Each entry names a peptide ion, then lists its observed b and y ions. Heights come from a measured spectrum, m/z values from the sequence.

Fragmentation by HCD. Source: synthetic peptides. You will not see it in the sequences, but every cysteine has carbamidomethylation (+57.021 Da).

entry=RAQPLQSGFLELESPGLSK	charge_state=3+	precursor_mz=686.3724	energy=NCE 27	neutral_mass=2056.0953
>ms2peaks
147.113(6) (y1)
234.145(15) (y2)
283.674(6) (b5²⁺)
347.229(2) (y3)
347.703(8) (b6²⁺)
356.204(38) (b3)
391.219(6) (b7²⁺)
404.250(3) (y4)
415.735(5) (y8²⁺)
419.730(10) (b8²⁺)
493.264(29) (b9²⁺)
501.303(57) (y5)
536.798(5) (y10²⁺)
549.806(24) (b10²⁺)
566.341(23) (b5)
588.335(66) (y6)
614.328(30) (b11²⁺)
670.870(8) (b12²⁺)
694.399(33) (b6)
717.378(77) (y7)
735.391(7) (b13²⁺)
746.388(2) (y14²⁺)
778.907(2) (b14²⁺)
781.432(12) (b7)
830.462(74) (y8)
838.453(67) (b8)
851.457(2) (y16²⁺)
855.944(5) (b16²⁺)
959.504(72) (y9)
985.521(100) (b9)
1072.589(27) (y10)
1098.605(25) (b10)
1219.657(4) (y11)
1227.648(30) (b11)
1276.678(5) (y12)
1340.732(2) (b12)
1363.710(8) (y13)
1469.775(2) (b13)

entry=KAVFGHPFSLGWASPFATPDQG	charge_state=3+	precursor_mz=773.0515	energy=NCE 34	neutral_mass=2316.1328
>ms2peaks
200.139(4) (b2)
204.098(34) (y2)
299.208(5) (b3)
319.125(18) (y3)
416.178(100) (y4)
442.742(2) (b8²⁺)
446.276(4) (b4)
486.259(12) (b9²⁺)
503.298(6) (b5)
517.225(18) (y5)
542.801(5) (b10²⁺)
571.311(11) (b11²⁺)
640.357(31) (b6)
664.351(11) (b12²⁺)
699.870(15) (b13²⁺)
737.409(5) (b7)
743.385(15) (b14²⁺)
791.912(5) (b15²⁺)
832.384(3) (y8)
865.446(6) (b16²⁺)
900.965(7) (b17²⁺)
951.489(5) (b18²⁺)
1084.594(7) (b10)
1095.026(29) (y21²⁺)
1141.615(6) (b11)
1327.695(4) (b12)
1398.732(6) (b13)
1485.764(5) (b14)

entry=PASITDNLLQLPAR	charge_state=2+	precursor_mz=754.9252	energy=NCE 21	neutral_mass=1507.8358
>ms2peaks
169.097(21) (b2)
175.119(13) (y1)
256.129(17) (b3)
343.209(100) (y3)
369.213(23) (b4)
456.293(60) (y4)
470.261(15) (b5)
584.352(41) (y5)
585.288(21) (b6)
670.880(8) (y12²⁺)
697.436(40) (y6)
810.520(10) (y7)
812.415(13) (b8)
925.499(24) (b9)
1039.589(26) (y9)
1053.557(26) (b10)
1140.637(54) (y10)
1166.642(42) (b11)
1253.721(8) (y11)
1340.753(19) (y12)

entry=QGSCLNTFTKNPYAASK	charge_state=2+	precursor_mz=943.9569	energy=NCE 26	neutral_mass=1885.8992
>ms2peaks
234.145(26) (y2)
305.182(69) (y3)
376.219(53) (y4)
546.234(16) (b5)
636.335(100) (y6)
750.378(59) (y7)
807.901(17) (y14²⁺)
827.388(28) (b15²⁺)
851.417(20) (y15²⁺)
870.904(24) (b16²⁺)
879.928(22) (y16²⁺)
979.521(70) (y9)
1126.589(29) (y10)
1137.536(27) (b10)
1227.637(22) (y11)
1251.579(56) (b11)
1341.680(32) (y12)

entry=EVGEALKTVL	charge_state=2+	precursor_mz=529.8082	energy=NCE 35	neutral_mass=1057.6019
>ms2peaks
132.102(100) (y1)
229.118(46) (b2)
231.170(17) (y2)
286.140(15) (b3)
332.218(6) (y3)
415.182(6) (b4)
460.313(79) (y4)
486.219(6) (b5)
573.397(33) (y5)
599.304(7) (b6)
644.434(39) (y6)
727.398(4) (b7)
773.477(6) (y7)
830.498(45) (y8)
927.515(6) (b9)
929.567(2) (y9)